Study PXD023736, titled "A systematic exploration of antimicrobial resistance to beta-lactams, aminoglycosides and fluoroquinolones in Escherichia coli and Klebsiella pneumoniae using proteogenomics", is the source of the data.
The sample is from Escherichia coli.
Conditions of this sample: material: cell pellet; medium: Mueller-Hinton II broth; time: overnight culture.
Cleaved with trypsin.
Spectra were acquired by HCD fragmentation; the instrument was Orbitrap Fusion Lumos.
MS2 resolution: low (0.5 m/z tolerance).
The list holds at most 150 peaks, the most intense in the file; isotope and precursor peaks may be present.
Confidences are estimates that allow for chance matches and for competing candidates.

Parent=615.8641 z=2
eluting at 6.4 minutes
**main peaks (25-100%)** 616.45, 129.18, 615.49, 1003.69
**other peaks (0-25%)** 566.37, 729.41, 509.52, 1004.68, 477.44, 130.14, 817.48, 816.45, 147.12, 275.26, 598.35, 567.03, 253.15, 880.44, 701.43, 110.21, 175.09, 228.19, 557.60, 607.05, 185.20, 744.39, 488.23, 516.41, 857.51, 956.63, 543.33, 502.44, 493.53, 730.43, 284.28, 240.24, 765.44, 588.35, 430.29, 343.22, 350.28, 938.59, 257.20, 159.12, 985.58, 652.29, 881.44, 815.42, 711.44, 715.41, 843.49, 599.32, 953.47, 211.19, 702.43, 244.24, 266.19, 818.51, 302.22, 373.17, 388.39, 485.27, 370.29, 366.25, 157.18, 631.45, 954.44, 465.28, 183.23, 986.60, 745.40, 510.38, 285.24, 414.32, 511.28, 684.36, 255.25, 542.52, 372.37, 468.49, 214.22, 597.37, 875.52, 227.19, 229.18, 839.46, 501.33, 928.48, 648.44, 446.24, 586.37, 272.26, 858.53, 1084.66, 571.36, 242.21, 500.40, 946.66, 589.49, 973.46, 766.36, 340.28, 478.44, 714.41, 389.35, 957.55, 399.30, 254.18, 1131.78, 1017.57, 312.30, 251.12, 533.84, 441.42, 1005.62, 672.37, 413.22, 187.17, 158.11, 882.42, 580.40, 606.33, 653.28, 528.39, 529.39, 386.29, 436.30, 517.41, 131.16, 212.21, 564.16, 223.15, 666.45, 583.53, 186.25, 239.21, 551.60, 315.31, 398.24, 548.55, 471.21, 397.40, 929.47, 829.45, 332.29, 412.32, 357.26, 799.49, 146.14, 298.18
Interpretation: QVQAFIGVIAGK (confidence 40%); VQQAFIGVIAGK (confidence 30%)
The peaks leave doubt about the order of one residue pair.
Neutral mass: 1229.714 Da
Interpreted peaks, taking the likeliest candidate:
129.18,y1-H2O
147.12,y1
211.19,b2-NH3
228.19,b2
275.26,y3
388.39,y4
399.30,a4
744.39,b7
745.40,b7 isotope
843.49,b8
875.52,y9
938.59,b9-H2O
956.63,b9
957.55,b9 isotope
1003.69,y10
1004.68,y10 isotope